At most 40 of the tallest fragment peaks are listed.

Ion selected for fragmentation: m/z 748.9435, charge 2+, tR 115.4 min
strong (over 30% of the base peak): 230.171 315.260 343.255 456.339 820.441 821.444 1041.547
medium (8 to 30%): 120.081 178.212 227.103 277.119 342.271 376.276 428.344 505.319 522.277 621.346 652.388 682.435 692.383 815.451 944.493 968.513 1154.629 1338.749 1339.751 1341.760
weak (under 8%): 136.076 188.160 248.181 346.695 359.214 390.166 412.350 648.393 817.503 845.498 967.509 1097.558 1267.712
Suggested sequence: [TMT6plex]-ILPEYFEK[TMT6plex]
How sure: very strong
Next best: nothing close
PTMs: a TMT 6/10/11-plex tag on the N-terminus and a TMT 6/10/11-plex tag on K8
Formula: C67[13C]8H115N11[15N]2O18
Calculated monoisotopic mass: 1495.8692 Da
Precursor error: +2.2 ppm
Intensity explained: 70%
Bonds covered: 7 of 7
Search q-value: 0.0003
From protein: Vitellogenin domain-containing protein (APOB, A0ABI7X5H2)
Protein's organism: Felis catus
Observed mass: 1495.872 Da
Order not shown by the fragments: none
Explained peaks: {"376.28": "y1", "505.32": "y2", "652.39": "y3", "815.45": "y4", "944.49": "y5", "1041.55": "y6", "1154.63": "y7", "343.26": "b1", "456.34": "b2", "682.44": "b4", "845.50": "b5", "315.26": "a1", "428.34": "a2", "817.50": "a5", "227.10": "internal PE", "277.12": "internal FE", "390.17": "internal PEY", "120.08": "F immonium", "136.08": "Y immonium", "230.17": "cleaved tag"}

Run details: The origin of the sample is Felis catus. The proteins underwent trypsin digestion. Instrument for these spectra: Orbitrap Fusion Lumos.